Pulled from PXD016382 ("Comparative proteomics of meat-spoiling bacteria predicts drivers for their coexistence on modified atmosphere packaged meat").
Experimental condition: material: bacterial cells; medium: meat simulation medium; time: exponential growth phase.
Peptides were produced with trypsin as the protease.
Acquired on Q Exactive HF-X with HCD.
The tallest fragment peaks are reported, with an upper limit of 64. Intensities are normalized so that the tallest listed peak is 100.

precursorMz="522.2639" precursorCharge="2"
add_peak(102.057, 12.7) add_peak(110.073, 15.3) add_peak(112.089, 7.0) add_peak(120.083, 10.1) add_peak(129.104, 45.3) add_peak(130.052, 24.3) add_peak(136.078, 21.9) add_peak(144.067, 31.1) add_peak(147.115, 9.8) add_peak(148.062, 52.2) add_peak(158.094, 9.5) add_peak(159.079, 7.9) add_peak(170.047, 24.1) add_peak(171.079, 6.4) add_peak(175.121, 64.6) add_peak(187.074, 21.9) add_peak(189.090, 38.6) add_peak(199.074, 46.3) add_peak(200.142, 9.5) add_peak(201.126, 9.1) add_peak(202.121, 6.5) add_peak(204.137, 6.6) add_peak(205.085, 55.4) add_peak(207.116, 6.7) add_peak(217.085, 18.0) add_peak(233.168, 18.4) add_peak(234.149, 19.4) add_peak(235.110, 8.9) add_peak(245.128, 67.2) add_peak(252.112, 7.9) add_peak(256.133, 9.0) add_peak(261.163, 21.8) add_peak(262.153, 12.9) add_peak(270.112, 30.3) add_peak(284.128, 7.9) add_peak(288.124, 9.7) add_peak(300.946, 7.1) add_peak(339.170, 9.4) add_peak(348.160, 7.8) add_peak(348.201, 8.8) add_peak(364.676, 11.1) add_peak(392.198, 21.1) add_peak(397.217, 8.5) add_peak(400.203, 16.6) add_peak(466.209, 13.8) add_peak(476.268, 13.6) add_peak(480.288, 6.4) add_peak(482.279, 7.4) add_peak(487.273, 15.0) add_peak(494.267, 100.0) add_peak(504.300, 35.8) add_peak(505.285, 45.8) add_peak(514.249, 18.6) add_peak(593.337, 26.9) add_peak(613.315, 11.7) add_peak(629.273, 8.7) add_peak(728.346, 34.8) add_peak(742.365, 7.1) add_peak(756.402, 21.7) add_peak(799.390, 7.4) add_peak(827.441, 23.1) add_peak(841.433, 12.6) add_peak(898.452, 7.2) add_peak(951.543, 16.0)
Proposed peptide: DTAYVPYSK (secure, 99%)
Chemical formula: C48H70N10O16
Calculated monoisotopic mass: 1042.4971 Da
Explained intensity: 33%
Bonds covered: 7 of 8
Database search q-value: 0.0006
Protein: Cytidine deaminase (RAK27_09350, A0AAW9JTE7)
Stretches of unproven order: D1-T2
Annotation: 129.104 y1-H2O; 136.078 imm Y; 147.115 y1; 189.090 a2; 199.074 b2-H2O; 217.085 b2; 234.149 y2; 270.112 b3-H2O; 288.124 b3; 348.160 int. PYS; 397.217 y3; 494.267 y4; 593.337 y5; 756.402 y6; 827.441 y7
Probable co-eluting peptide: VYHNVDLGE, 2+, precursor 523.26. Ions: 148.062 y1; 205.085 y2; 400.203 b3; 514.249 b4; 613.315 b5; 728.346 b6; 841.433 b7; 898.452 b8